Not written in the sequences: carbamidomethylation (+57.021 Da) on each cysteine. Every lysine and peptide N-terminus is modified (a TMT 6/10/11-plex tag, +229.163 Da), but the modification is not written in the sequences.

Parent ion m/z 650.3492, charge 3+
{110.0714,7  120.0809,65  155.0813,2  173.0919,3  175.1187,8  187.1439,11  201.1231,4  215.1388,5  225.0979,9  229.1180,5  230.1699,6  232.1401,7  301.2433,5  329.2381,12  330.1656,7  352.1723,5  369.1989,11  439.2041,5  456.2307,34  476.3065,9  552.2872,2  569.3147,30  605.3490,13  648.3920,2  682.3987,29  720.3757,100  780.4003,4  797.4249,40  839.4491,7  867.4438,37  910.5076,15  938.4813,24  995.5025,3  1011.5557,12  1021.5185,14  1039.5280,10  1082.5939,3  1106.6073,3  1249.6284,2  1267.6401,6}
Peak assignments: 175.12: y1 +R, 232.14: y2 +G, 369.20: y3 +H, 456.23: y4 +S, 569.31: y5 +I, 682.40: y6 +L, 797.42: y7 +D, 910.51: y8 +L, 1011.56: y9 +T, 1082.59: y10 +A, 329.24: b1 +V, 476.31: b2 +F, 605.35: b3 +E, 720.38: b4 +D, 867.44: b5 +F, 938.48: b6 +A, 1039.53: b7 +T, 1267.64: b9 +LD, 352.17: y3-NH3, 439.20: y4-NH3, 552.29: y5-NH3, 780.40: y7-NH3, 1021.52: b7-H2O, 1249.63: b9-H2O, 301.24: a1, 839.45: a5, 155.08: internal-AT-H2O, 173.09: internal-AT, 187.14: internal-TL-CO, 201.12: internal-IS, 215.14: internal-TL, 225.10: internal-SH, 229.12: internal-LD, 330.17: internal-TLD, 110.07: imm H, 120.08: imm F, 230.17: cleaved tag
Peptide: VFEDFATLDLISHGR (0.99)
Calculated monoisotopic mass: 1948.0257 Da
Mass error: +0.0 ppm
Intensity explained: 99%
Observed mass: 1948.026 Da
Residues the ladder does not order: none

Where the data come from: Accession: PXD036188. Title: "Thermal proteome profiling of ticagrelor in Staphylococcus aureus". The sample was taken from Staphylococcus aureus. Experimental condition: tmt mix: ticagrelor doses and temperatures (2D thermal proteome profiling). Protein cleavage by trypsin. The instrument in this experiment was Q Exactive.